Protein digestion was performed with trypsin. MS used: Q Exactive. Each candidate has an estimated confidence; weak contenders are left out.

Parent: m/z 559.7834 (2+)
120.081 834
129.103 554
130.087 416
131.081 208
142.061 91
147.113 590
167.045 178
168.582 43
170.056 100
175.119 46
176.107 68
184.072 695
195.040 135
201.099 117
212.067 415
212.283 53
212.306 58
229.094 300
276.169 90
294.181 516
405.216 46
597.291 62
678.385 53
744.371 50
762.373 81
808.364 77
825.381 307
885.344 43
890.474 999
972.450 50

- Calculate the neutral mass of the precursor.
  Take the m/z, subtract 1.00728, multiply what remains by 2, and you get 1117.552 Da.

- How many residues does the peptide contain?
  Residues: 9.

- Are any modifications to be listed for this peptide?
  Negative.

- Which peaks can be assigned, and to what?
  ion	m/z
y1 +K	147.113
y2 +F	294.181
y5 +RVE	678.385
y7 +PD	890.474
b2 +NN	229.094
b7	825.381
b8 +F	972.450
y1-H2O	129.103
y1-NH3	130.087
y2-H2O	276.169
y3-H2O	405.216
b2-NH3	212.067
b7-NH3	808.364
a2	201.099
internal PDRVEF	744.371
immonium F	120.081

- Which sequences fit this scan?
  {"NNPDRVEFK": "high, 99%"}

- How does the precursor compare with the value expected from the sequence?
  Calculation gives m/z 559.7831, hence an error of +0.6 ppm.